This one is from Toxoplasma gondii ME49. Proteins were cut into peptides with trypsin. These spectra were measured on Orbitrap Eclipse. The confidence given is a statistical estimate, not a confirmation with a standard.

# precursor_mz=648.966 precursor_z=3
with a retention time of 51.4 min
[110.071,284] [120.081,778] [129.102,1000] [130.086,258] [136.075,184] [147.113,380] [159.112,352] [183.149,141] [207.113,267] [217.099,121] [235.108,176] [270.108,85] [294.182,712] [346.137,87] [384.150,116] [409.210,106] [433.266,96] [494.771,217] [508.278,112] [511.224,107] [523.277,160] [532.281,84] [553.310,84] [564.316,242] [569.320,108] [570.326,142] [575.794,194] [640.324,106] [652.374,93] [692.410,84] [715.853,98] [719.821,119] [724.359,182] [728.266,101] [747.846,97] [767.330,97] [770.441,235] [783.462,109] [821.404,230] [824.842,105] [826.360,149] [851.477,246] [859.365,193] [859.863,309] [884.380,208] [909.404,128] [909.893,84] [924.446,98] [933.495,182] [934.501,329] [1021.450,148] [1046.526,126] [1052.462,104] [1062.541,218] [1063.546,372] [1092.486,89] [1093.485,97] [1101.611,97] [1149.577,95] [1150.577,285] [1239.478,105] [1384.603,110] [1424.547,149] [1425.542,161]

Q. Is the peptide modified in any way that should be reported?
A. Yes, record carbamidomethylation on C10.

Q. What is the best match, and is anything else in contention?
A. KVADFYEAHC(cam)TDVDFK, probability 99%

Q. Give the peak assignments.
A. 110.071 Imm-H; 120.081 Imm-F; 129.102 y1-H2O; 130.086 y1-NH3; 136.075 Imm-Y; 147.113 y1; 294.182 y2; 409.210 y3; 508.278 y4; 511.224 y8 2+; 724.359 b6; 826.360 b14 2+; 859.365 y14 2+; 859.863 y14 2+ 13C; 884.380 y7; 924.446 b8; 1021.450 y8; 1092.486 y9; 1093.485 y9 13C; 1384.603 y11